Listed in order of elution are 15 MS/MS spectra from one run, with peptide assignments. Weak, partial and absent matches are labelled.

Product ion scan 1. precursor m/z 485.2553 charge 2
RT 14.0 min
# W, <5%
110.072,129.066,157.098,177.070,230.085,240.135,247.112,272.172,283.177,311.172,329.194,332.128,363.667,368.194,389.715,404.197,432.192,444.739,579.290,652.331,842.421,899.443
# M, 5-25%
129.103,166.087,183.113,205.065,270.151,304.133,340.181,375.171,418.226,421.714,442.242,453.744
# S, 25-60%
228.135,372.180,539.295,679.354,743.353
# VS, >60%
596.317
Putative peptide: unassigned

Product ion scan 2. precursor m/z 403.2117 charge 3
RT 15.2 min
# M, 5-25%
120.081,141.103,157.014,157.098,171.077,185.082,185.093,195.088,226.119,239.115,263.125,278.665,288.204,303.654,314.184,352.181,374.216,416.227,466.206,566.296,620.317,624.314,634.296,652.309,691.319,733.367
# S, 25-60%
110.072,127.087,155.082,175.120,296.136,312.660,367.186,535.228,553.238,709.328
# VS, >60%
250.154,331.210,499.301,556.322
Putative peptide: TGHP[Oxidation]GSVGPAGVR (0.75)
Peak annotations: 110.072 (immonium H), 127.087 (int. GP-CO), 155.082 (int. GP), 157.098 (int. VG), 171.077 (int. P[Oxidation]G), 175.120 (y1), 195.088 (int. GH), 226.119 (int. GPA), 250.154 (y5++), 278.665 (y6++), 296.136 (b3), 314.184 (y3-NH3), 331.210 (y3), 466.206 (b5), 499.301 (y5), 535.228 (b6-H2O), 553.238 (b6), 556.322 (y6), 624.314 (a7), 634.296 (b7-H2O), 652.309 (b7), 691.319 (b8-H2O), 709.328 (b8)

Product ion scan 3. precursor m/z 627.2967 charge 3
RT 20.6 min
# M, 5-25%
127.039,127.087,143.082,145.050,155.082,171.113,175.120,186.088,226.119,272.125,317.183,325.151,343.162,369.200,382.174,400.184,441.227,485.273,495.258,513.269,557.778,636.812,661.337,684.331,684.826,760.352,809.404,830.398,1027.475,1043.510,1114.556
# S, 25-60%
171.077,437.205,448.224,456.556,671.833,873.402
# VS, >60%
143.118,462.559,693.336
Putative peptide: GEP[Oxidation]GPTGIQGPP[Oxidation]GP[Oxidation]AGEEGK (0.30)
Peak annotations: 272.125 (a3), 343.162 (y7-H2O++), 437.205 (y9++), 760.352 (y8), 873.402 (y9), 1027.475 (y11)

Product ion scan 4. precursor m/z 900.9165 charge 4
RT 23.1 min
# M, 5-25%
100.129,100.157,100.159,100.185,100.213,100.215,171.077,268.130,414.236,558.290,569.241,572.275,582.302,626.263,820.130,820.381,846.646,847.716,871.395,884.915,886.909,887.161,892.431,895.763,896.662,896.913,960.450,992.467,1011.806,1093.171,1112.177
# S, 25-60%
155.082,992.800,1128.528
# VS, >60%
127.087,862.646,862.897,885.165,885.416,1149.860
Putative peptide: GPP[Oxidation]GPM[Oxidation]GPP[Oxidation]GLAGPP[Oxidation]GESGREGSPGAEGSP[Oxidation]GRDGSP[Oxidation]GPK (0.25); or GPP[Oxidation]GPM[Oxidation]GPPGLAGPP[Oxidation]GESGREGSP[Oxidation]GAEGSP[Oxidation]GRDGSP[Oxidation]GPK (0.05)
Peak annotations (top candidate): 127.087 (a2), 155.082 (b2), 268.130 (b3), 414.236 (y4), 558.290 (y6), 569.241 (b6), 572.275 (y12++), 626.263 (b7), 884.915 (p-CH4SO++++), 896.662 (p-NH3++++), 896.913 (p-NH3++++ iso1), 992.467 (y21++)

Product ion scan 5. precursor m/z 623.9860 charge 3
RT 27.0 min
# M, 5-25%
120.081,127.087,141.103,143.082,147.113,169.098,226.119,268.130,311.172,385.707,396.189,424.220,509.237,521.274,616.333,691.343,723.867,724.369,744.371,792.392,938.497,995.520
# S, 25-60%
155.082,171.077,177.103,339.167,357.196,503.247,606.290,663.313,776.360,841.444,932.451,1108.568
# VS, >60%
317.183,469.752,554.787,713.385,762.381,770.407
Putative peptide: VGPP[Oxidation]GPP[Oxidation]GAP[Oxidation]GPAGPLGEP[Oxidation]GK (0.65)
Peak annotations: 127.087 (int. GP-CO), 141.103 (int. PA-CO), 143.082 (int. P[Oxidation]G-CO), 147.113 (y1), 155.082 (int. GP), 169.098 (int. PA), 171.077 (int. P[Oxidation]G), 226.119 (int. GPA), 268.130 (int. GPP[Oxidation]), 317.183 (y3), 339.167 (int. PP[Oxidation]GA), 357.196 (y7++), 385.707 (y8++), 396.189 (int. P[Oxidation]GPAG), 424.220 (b5), 469.752 (y10++), 503.247 (y5), 509.237 (int. P[Oxidation]GPP[Oxidation]GA), 521.274 (b6), 554.787 (y12++), 616.333 (y6), 691.343 (b8), 713.385 (y7), 723.867 (y16++), 724.369 (y16++ iso1), 744.371 (b9-H2O), 762.381 (b9), 770.407 (y8), 841.444 (y9), 932.451 (b11), 938.497 (y10), 995.520 (y11), 1108.568 (y12)

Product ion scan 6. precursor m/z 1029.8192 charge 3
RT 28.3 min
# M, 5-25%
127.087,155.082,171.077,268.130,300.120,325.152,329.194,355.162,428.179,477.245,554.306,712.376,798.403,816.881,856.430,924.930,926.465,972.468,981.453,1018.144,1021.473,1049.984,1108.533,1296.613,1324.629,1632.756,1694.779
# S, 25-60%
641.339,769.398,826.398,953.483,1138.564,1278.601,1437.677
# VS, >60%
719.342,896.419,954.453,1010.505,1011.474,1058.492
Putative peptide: GH[Oxidation]RGFSGLQGP[Oxidation]P[Oxidation]GPP[Oxidation]GSP[Oxidation]GEQGPSGASGPAGPR (0.40)
Peak annotations: 127.087 (int. GP-CO), 155.082 (int. GP), 171.077 (int. GP[Oxidation]), 268.130 (int. P[Oxidation]GP), 300.120 (int. P[Oxidation]GE), 325.152 (int. GPP[Oxidation]G), 329.194 (y3), 355.162 (int. PP[Oxidation]GS), 428.179 (int. P[Oxidation]GEQ), 477.245 (y11++), 554.306 (y6), 641.339 (y7), 712.376 (y8), 719.342 (y16++), 769.398 (y9), 816.881 (b17-H2O++), 856.430 (y10), 896.419 (y20++), 924.930 (y21++), 953.483 (y11), 981.453 (y22++), 1010.505 (y12), 1108.533 (b11-H2O), 1138.564 (y13), 1278.601 (b13-H2O), 1296.613 (b13), 1324.629 (y15), 1437.677 (y16), 1632.756 (b17-H2O), 1694.779 (y19)

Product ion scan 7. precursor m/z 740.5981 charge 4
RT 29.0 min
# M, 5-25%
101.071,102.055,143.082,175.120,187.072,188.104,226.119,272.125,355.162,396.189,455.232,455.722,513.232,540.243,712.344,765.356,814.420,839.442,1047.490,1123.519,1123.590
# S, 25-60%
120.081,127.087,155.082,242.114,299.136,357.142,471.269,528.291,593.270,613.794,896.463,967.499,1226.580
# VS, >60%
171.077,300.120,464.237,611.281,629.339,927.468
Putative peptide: GPP[Oxidation]GASGAPGPQGFQGPAGEP[Oxidation]GEP[Oxidation]GQTGPAGAR (0.35)
Peak annotations: 101.071 (immonium Q), 102.055 (immonium E), 120.081 (immonium F), 127.087 (a2), 143.082 (int. P[Oxidation]G-CO), 155.082 (b2), 171.077 (int. P[Oxidation]G), 175.120 (y1), 187.072 (int. GE), 226.119 (int. PQ), 242.114 (int. P[Oxidation]GA), 299.136 (int. P[Oxidation]GQ), 300.120 (int. GEP[Oxidation]), 355.162 (int. PAGE), 357.142 (int. GEP[Oxidation]G), 396.189 (b5), 455.232 (y10-H2O++), 455.722 (y10-NH3++), 464.237 (y10++), 471.269 (y5), 528.291 (y6), 540.243 (b7), 593.270 (b8-H2O), 611.281 (b8), 613.794 (y13++), 629.339 (y7), 765.356 (b10), 814.420 (y9), 927.468 (y10), 1047.490 (b13), 1226.580 (y13)

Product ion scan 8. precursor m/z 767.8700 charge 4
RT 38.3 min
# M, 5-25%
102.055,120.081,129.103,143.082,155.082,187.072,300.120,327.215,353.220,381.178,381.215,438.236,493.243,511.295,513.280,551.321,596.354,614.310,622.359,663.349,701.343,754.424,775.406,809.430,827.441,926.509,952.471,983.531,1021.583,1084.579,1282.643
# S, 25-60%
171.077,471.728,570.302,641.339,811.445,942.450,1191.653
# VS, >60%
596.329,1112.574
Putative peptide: GLP[Oxidation]GPPGAP[Oxidation]GPQGFQGPPGEP[Oxidation]GEP[Oxidation]GASGPMGPR (0.25); or GLPGPP[Oxidation]GAP[Oxidation]GPQGFQGPPGEP[Oxidation]GEP[Oxidation]GASGPMGPR (0.05)
Peak annotations (top candidate): 102.055 (immonium E), 120.081 (immonium F), 438.236 (b5), 471.728 (y10++), 614.310 (y6), 663.349 (b8), 701.343 (y7), 942.450 (y10)

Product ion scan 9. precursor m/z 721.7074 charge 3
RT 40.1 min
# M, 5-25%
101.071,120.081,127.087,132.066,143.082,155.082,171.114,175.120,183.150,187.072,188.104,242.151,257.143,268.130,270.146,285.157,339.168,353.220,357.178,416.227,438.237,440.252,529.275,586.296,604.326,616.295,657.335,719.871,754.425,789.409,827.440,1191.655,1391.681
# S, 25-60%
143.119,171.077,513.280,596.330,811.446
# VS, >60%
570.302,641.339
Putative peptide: GLP[Oxidation]GVSGSVGEP[Oxidation]GP[Oxidation]LGIAGPP[Oxidation]GAR (0.35)
Peak annotations: 127.087 (int. GP-CO), 143.082 (int. P[Oxidation]G-CO), 143.119 (a2), 155.082 (int. GP), 171.077 (int. P[Oxidation]G), 171.114 (b2), 175.120 (y1), 187.072 (int. GE), 242.151 (int. GIA), 257.143 (y5++), 268.130 (int. GPP[Oxidation]), 270.146 (int. P[Oxidation]GV), 339.168 (int. AGPP[Oxidation]), 357.178 (int. P[Oxidation]GVS), 416.227 (y4), 440.252 (b5), 513.280 (y5), 570.302 (y6), 604.326 (y13++), 641.339 (y7), 754.425 (y8), 811.446 (y9), 1391.681 (b16-H2O)

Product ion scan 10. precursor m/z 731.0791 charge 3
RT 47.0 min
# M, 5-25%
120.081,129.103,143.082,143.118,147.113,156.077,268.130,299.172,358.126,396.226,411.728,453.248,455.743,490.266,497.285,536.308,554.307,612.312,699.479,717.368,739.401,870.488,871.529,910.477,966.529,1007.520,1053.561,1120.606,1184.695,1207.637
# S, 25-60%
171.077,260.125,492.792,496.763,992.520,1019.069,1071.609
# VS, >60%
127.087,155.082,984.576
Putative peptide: GPP[Oxidation]GKP[Oxidation]GPSSLLSP[Oxidation]GDINLLVK (0.35)
Peak annotations: 127.087 (a2), 129.103 (y1-H2O), 143.082 (int. P[Oxidation]G-CO), 147.113 (y1), 155.082 (b2), 171.077 (int. P[Oxidation]G), 268.130 (b3), 299.172 (int. P[Oxidation]GK), 396.226 (int. PP[Oxidation]GK), 453.248 (b5), 492.792 (y9++), 536.308 (y10++), 699.479 (y6), 871.529 (y8), 984.576 (y9), 1007.520 (b11), 1019.069 (y20++), 1071.609 (y10), 1120.606 (b12), 1184.695 (y11), 1207.637 (b13)

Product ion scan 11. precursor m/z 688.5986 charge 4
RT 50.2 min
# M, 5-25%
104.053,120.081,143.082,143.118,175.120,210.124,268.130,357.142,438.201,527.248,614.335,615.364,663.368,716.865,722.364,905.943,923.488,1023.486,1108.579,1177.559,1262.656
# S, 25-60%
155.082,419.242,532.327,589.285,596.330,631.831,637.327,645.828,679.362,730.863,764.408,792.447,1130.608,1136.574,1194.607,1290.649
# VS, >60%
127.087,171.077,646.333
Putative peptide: GPP[Oxidation]GRP[Oxidation]GLP[Oxidation]GADGLP[Oxidation]GPP[Oxidation]GTMLM[Oxidation]LPFR (0.65)
Peak annotations: 104.053 (immonium M), 120.081 (immonium F), 127.087 (a2), 143.082 (int. P[Oxidation]G-CO), 155.082 (b2), 171.077 (int. P[Oxidation]G), 175.120 (y1), 210.124 (y3++), 268.130 (b3), 357.142 (int. P[Oxidation]GAD), 419.242 (y3), 438.201 (int. P[Oxidation]GPP[Oxidation]G), 527.248 (int. P[Oxidation]GADGL), 532.327 (y4), 589.285 (b13++), 614.335 (y11-CH4SO++), 615.364 (y5-CH4SO), 637.327 (y11-H2O++), 645.828 (b14++), 646.333 (y11++), 679.362 (y5), 722.364 (y13-H2O++), 730.863 (b16++), 764.408 (b8), 792.447 (y6), 905.943 (b20-H2O++), 923.488 (y7), 1130.608 (y10-CH4SO), 1177.559 (b13), 1194.607 (y10), 1262.656 (a14), 1290.649 (b14)

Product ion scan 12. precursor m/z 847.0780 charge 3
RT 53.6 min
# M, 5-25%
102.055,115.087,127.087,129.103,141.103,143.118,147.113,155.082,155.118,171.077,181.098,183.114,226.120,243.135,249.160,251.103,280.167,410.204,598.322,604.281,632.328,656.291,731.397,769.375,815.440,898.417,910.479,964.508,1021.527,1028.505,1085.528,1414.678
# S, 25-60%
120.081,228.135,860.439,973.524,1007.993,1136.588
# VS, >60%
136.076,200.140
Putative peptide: NIPTVN[Deamidated]ENLEN[Deamidated]YYLEVNELEK (0.65); or NIPTVNEN[Deamidated]LEN[Deamidated]YYLEVNELEK (0.05); or NIPTVN[Deamidated]EN[Deamidated]LENYYLEVNELEK (0.05)
Peak annotations (top candidate): 102.055 (immonium E), 129.103 (y1-H2O), 136.076 (immonium Y), 147.113 (y1), 200.140 (a2), 228.135 (b2), 243.135 (int. LE), 632.328 (y5), 656.291 (int. PTVN[Deamidated]EN), 731.397 (y6), 769.375 (b7), 860.439 (y7), 973.524 (y8), 1136.588 (y9), 1414.678 (y11)

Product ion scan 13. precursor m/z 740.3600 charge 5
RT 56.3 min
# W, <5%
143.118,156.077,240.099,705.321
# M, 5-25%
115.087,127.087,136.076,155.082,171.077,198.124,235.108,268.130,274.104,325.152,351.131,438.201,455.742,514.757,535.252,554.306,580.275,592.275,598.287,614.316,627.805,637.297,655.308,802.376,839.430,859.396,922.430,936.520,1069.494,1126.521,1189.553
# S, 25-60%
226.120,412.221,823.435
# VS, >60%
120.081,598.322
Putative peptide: TGDAGPVGPP[Oxidation]GPP[Oxidation]GPP[Oxidation]GP[Oxidation]PGPPSGGFDFSFLPQPPQEK (0.10); or TGDAGPVGPP[Oxidation]GPP[Oxidation]GPPGP[Oxidation]P[Oxidation]GPPSGGFDFSFLPQPPQEK (0.10); or TGDAGPVGPP[Oxidation]GPP[Oxidation]GP[Oxidation]P[Oxidation]GPPGPPSGGFDFSFLPQPPQEK (0.10); or TGDAGPVGPP[Oxidation]GPP[Oxidation]GP[Oxidation]PGPP[Oxidation]GPPSGGFDFSFLPQPPQEK (0.10)
Peak annotations (top candidate): 120.081 (immonium F), 127.087 (int. GP-CO), 155.082 (int. GP), 171.077 (int. P[Oxidation]G), 198.124 (int. PQ-CO), 226.120 (int. PQ), 235.108 (int. FS), 268.130 (int. GPP[Oxidation]), 274.104 (b3), 325.152 (int. GPP[Oxidation]G), 412.221 (y7++), 438.201 (int. P[Oxidation]GPP[Oxidation]G), 535.252 (int. PP[Oxidation]GPP[Oxidation]G), 580.275 (b7-H2O), 598.287 (b7), 598.322 (y5), 637.297 (b8-H2O), 655.308 (b8), 823.435 (y7), 922.430 (b11), 936.520 (y8), 1189.553 (b14)

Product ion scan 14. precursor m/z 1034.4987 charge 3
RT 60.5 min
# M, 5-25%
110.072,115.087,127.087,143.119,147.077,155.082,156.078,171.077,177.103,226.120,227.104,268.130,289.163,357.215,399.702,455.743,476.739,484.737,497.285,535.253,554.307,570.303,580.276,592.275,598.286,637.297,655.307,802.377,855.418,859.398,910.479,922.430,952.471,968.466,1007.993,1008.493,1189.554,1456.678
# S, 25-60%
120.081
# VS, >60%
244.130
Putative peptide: unassigned

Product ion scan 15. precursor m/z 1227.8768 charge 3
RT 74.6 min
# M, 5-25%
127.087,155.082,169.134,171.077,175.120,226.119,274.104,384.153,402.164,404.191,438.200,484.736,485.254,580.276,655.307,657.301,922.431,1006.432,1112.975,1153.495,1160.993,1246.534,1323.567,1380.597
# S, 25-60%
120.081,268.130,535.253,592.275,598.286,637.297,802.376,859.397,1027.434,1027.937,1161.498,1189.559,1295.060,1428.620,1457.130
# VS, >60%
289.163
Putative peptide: GSQGSQGPAGP[Oxidation]PGPP[Oxidation]GPP[Oxidation]GP[Oxidation]PGPSGGGYDFGYEGDFYR (0.05); or GSQGSQGPAGPPGP[Oxidation]P[Oxidation]GPP[Oxidation]GP[Oxidation]PGPSGGGYDFGYEGDFYR (0.05); or GSQGSQGPAGPP[Oxidation]GP[Oxidation]PGPP[Oxidation]GP[Oxidation]PGPSGGGYDFGYEGDFYR (0.05); or GSQGSQGPAGP[Oxidation]PGP[Oxidation]PGPP[Oxidation]GPP[Oxidation]GPSGGGYDFGYEGDFYR (0.05)
Peak annotations (top candidate): 120.081 (immonium F), 175.120 (y1), 485.254 (y3), 657.301 (y5), 1006.432 (y8), 1027.434 (y19++), 1027.937 (y19++ iso1), 1153.495 (y9), 1160.993 (y22++)

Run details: Recorded for this sample: organism: Panthera leo; material: bone; setting: modern museum specimen; extract: ammonium bicarbonate extraction, trypsin digestion. Peptides were generated by digestion with trypsin. Instrument: Orbitrap Exploris 480; fragmentation: HCD.